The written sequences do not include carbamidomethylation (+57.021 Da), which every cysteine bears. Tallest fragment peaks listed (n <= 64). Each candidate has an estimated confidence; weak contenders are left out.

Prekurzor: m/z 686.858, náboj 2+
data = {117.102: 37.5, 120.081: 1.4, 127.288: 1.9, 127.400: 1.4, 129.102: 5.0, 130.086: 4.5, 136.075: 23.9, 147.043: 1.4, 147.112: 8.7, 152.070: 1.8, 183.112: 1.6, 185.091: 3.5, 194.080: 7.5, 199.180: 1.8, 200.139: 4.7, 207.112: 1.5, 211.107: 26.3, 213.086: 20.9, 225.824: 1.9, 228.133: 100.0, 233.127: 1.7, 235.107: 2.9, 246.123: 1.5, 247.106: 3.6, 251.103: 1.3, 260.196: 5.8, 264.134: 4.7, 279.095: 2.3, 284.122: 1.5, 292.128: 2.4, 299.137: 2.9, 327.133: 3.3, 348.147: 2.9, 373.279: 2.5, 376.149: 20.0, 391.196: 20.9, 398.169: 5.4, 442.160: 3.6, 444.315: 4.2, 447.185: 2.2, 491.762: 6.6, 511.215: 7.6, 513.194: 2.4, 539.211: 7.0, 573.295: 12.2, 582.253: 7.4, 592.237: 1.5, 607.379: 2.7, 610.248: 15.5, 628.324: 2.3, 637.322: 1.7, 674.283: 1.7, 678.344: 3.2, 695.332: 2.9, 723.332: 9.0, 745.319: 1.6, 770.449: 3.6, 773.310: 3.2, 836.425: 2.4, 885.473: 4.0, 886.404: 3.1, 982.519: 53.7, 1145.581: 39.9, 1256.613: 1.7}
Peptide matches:
- VQYPDYYAIIK (high, 99%)
Molecular formula: C67H97N13O18
Share of listed intensity explained: 81%
Bond coverage: 10 of 10
Protein match: Protein polybromo-1 (PBRM1, Q86U86)
Protein positions: 215-225
Order taken from the database: none
Assigned peaks: [(147.112, "y1 +K"), (260.196, "y2 +I"), (373.279, "y3 +I"), (444.315, "y4 +A"), (607.379, "y5 +Y"), (770.449, "y6 +Y"), (885.473, "y7 +D"), (982.519, "y8 +P"), (491.762, "y8 2+"), (1145.581, "y9 +Y"), (573.295, "y9 2+"), (637.322, "y10 2+ +Q"), (228.133, "b2 +VQ"), (391.196, "b3 +Y"), (129.102, "y1-H2O"), (130.086, "y1-NH3"), (1256.613, "y10-NH3"), (628.324, "y10-H2O 2+"), (211.107, "b2-NH3"), (200.139, "a2"), (678.344, "prec-NH3 2+"), (185.091, "internal PD-CO"), (207.112, "internal YA-CO"), (213.086, "internal PD"), (235.107, "internal YA"), (251.103, "internal DY-CO"), (264.134, "internal QY-CO"), (279.095, "internal DY"), (292.128, "internal QY"), (299.137, "internal YY-CO"), (327.133, "internal YY"), (376.149, "internal YPD"), (398.169, "internal YYA"), (442.160, "internal DYY"), (513.194, "internal DYYA"), (539.211, "internal YPDY"), (610.248, "internal PDYYA"), (723.332, "internal PDYYAI"), (136.075, "imm. Y")]

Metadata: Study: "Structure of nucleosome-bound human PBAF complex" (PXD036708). Organism(s): Homo sapiens. Structural study of the recombinant 13-subunit human PBAF chromatin remodeling complex bound to an in vitro acetylated nucleosome in the ADP-BeF3 state. Cross-linking mass spectrometry of the PBAF-nucleosome complex supported cryo-EM model building; the three runs are repeat injections of one cross-linked sample. The peptides come from proteins digested with trypsin. The instrument in this experiment was Q Exactive; ions were fragmented by HCD.